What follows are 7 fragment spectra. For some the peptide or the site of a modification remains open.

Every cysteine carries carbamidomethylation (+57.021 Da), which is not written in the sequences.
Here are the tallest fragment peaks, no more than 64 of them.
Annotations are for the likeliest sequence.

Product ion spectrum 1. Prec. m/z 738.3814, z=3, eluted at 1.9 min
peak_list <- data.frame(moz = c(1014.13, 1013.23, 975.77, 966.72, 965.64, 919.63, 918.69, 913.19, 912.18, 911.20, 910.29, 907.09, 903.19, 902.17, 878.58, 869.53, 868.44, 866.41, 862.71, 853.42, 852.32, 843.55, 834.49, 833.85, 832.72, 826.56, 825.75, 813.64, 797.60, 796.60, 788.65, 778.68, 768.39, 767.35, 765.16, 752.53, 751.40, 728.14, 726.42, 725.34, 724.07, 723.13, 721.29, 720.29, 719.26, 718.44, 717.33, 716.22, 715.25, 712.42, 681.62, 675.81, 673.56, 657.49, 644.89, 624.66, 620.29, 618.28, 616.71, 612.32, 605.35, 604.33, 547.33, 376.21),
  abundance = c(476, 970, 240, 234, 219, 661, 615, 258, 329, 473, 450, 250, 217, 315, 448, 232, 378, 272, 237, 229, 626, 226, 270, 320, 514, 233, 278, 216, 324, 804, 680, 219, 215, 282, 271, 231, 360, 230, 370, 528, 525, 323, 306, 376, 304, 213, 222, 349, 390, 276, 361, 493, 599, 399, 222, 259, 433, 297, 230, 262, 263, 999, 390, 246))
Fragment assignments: -
Ranked matches: unidentified

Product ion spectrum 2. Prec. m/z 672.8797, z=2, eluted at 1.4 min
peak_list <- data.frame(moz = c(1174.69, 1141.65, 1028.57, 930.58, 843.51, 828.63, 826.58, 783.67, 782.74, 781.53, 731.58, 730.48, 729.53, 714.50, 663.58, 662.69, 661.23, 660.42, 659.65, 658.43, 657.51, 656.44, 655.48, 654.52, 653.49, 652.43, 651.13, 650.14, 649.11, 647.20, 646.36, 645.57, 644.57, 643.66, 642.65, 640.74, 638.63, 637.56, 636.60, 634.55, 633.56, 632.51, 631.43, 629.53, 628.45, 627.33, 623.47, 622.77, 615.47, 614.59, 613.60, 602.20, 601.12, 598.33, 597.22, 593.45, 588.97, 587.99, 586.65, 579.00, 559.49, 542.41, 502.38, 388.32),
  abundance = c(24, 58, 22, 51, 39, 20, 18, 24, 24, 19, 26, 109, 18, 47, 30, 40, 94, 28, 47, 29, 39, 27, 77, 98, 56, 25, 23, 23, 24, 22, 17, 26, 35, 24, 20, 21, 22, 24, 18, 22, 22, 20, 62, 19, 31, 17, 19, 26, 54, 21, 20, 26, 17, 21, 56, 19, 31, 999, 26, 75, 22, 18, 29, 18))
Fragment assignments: 388.32 -> y4, 502.38 -> b5, 587.99 -> y11(2+), 615.47 -> b6, 631.43 -> y6, 632.51 -> y6 iso1, 714.50 -> b7, 730.48 -> y7, 731.58 -> y7 iso1, 843.51 -> y8, 930.58 -> y9, 1028.57 -> b10, 1141.65 -> b11, 1174.69 -> y11
Ranked matches:
#1 GLPFSIVNQ(+0.98)ALGK - fair, 75%
#2 GLPFSIVN(+0.98)QALGK - speculative, 25%

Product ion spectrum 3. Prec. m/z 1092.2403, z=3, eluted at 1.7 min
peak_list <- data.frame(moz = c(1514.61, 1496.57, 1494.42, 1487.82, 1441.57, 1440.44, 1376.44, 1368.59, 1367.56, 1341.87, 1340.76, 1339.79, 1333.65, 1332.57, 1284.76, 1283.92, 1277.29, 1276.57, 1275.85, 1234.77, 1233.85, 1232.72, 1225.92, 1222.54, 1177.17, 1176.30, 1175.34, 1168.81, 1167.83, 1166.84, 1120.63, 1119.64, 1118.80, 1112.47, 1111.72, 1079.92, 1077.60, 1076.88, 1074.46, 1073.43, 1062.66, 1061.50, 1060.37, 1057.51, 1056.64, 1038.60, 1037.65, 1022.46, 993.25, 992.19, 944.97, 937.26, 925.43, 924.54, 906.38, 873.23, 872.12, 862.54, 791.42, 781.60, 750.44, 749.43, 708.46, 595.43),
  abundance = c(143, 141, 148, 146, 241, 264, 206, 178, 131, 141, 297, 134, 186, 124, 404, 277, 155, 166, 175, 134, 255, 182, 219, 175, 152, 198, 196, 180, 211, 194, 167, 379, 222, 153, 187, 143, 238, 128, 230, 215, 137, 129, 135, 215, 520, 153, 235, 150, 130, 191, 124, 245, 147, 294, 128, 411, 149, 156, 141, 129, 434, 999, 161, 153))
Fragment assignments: 595.43 -> b6, 708.46 -> b7, 749.43 -> y7, 750.44 -> y7 iso1, 791.42 -> b8-H2O, 862.54 -> y8, 906.38 -> b17(2+) or b9-H2O, 924.54 -> b9, 925.43 -> b9 iso1, 944.97 -> y17(2+), 1022.46 -> y9, 1037.65 -> b10, 1038.60 -> b10 iso1, 1062.66 -> b20(2+), 1119.64 -> y20(2+), 1176.30 -> y21(2+), 1222.54 -> y11, 1233.85 -> y22(2+), 1340.76 -> y24(2+), 1376.44 -> y25(2+)
Ranked matches:
#1 APILEALTDLGYEKPSP(+15.99)IQAECIPHLLGGR - speculative, 35%
#2 APILEALTDLGYEKP(+15.99)SPIQAECIPHLLGGR - speculative, 35%

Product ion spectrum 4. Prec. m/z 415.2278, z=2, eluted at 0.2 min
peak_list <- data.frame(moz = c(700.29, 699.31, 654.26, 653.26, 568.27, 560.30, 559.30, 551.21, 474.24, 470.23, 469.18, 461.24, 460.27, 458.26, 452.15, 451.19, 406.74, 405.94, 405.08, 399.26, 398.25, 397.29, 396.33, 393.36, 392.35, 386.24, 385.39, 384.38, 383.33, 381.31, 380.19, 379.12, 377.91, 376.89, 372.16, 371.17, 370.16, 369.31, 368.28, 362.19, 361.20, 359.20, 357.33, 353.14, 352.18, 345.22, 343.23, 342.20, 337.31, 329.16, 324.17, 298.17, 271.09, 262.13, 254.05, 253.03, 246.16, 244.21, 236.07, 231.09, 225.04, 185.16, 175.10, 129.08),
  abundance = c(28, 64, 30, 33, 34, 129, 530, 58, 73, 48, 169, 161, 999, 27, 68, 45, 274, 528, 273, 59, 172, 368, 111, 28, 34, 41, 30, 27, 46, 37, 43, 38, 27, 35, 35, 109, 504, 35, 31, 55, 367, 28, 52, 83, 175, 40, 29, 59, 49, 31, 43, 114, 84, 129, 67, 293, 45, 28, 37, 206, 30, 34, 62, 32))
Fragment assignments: 129.08 -> a1, 175.10 -> y1, 231.09 -> y4(2+), 253.03 -> b2-H2O, 262.13 -> y2, 271.09 -> b2, 342.20 -> a3, 352.18 -> b3-H2O, 361.20 -> y3, 362.19 -> y3 iso1, 370.16 -> b3, 371.17 -> b3 iso1, 405.94 -> precursor-H2O(2+), 451.19 -> b4-H2O, 452.15 -> b4-NH3, 460.27 -> y4, 461.24 -> y4 iso1, 469.18 -> b4, 470.23 -> b4 iso1, 551.21 -> b5-NH3, 559.30 -> y5, 560.30 -> y5 iso1, 568.27 -> b5
Ranked matches:
#1 (+42.01)-NNVVVSR - tentative, 55%

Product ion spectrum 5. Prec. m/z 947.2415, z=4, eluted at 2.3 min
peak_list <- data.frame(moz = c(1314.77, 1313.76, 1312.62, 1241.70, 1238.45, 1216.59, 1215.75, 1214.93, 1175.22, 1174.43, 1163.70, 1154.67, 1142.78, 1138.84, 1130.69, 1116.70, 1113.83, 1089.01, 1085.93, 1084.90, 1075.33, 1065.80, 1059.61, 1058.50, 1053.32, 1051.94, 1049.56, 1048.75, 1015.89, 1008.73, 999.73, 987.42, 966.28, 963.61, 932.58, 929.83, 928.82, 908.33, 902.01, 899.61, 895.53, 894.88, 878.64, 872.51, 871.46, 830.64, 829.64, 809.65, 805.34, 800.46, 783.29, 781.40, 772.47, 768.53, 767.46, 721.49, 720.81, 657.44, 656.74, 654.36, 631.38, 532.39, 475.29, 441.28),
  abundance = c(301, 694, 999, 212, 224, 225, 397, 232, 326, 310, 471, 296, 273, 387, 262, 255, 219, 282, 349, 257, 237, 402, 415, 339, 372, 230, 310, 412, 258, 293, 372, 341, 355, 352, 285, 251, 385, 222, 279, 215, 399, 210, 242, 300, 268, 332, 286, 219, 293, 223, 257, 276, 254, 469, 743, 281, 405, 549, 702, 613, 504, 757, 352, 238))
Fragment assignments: 772.47 -> a8, 800.46 -> b8, 809.65 -> b17(2+), 871.46 -> b9, 963.61 -> y20(2+), 1048.75 -> y22(2+), 1059.61 -> b23(2+), 1154.67 -> b12
Ranked matches:
#1 IACLSALAAVLAFSAGTAVAATSTVTGGYAQSDAQGVANK with an M+2 precursor - tentative, 50%
#2 IACLSALAAVLAFSAGTAVAATSTVTGGYAQSDAQGVAN(+0.98)K with an M+1 precursor - speculative, 5%

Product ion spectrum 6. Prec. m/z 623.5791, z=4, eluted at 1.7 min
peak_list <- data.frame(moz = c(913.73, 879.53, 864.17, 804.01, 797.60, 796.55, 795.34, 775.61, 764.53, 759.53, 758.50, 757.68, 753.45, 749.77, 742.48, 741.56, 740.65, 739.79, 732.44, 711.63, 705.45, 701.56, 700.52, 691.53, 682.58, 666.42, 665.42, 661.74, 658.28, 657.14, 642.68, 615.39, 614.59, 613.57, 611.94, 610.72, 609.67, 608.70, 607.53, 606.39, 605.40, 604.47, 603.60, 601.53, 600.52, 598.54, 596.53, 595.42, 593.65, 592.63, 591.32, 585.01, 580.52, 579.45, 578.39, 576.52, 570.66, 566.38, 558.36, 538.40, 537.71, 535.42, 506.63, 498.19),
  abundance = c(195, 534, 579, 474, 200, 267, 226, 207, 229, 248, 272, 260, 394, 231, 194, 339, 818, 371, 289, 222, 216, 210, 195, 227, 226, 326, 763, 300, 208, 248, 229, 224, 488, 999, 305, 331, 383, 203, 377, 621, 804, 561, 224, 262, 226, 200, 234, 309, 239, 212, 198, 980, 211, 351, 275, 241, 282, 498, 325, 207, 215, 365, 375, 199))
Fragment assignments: 535.42 -> b11(2+), 566.38 -> y5, 585.01 -> b12(2+), 613.57 -> b13(2+), 657.14 -> b14(2+) or b6, 665.42 -> y6, 666.42 -> y6 iso1, 700.52 -> b15(2+), 711.63 -> y14(2+), 764.53 -> y7, 775.61 -> y16(2+), 804.01 -> y17(2+), 864.17 -> b18(2+), 879.53 -> y8, 913.73 -> b19(2+)
Ranked matches:
#1 SGVHIYNLGAGVGSSVLDVVNAFSK with an M+1 precursor - firm, 99%
Explained intensity: 32%

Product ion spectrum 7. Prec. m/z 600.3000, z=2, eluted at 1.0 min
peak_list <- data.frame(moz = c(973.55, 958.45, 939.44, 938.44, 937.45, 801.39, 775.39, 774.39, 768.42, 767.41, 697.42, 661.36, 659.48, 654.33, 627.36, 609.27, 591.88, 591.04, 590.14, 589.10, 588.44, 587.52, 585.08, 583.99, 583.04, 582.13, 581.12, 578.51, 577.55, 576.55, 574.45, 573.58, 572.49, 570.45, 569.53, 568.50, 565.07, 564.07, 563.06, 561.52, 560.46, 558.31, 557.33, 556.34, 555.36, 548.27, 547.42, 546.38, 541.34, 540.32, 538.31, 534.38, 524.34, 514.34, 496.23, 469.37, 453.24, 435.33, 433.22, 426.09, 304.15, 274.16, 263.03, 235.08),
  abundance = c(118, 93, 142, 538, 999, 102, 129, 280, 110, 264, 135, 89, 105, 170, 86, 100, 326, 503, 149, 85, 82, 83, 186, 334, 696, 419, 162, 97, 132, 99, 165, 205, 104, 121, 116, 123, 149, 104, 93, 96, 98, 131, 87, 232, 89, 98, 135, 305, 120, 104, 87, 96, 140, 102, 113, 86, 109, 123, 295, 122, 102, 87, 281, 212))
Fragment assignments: 235.08 -> a2, 263.03 -> b2, 304.15 -> y2, 426.09 -> b3, 433.22 -> y3, 469.37 -> y7(2+), 541.34 -> b4, 546.38 -> y4, 547.42 -> y4 iso1, 591.04 -> precursor-H2O(2+), 654.33 -> b5, 659.48 -> y5, 767.41 -> b6, 768.42 -> b6 iso1, 774.39 -> y6, 775.39 -> y6 iso1, 937.45 -> y7, 938.44 -> y7 iso1
Ranked matches:
#1 VYYDLLEQ(+0.98)R - firm, 99%
Explained intensity: 42%

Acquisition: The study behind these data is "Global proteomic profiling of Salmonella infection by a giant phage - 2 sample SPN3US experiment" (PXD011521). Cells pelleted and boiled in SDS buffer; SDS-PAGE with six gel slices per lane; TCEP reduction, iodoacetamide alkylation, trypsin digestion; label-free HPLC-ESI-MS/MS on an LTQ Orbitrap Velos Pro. Proteins were subjected to digestion with trypsin. Mass spectrometer used: LTQ Orbitrap Velos. MS2 resolution: low (0.5 m/z tolerance).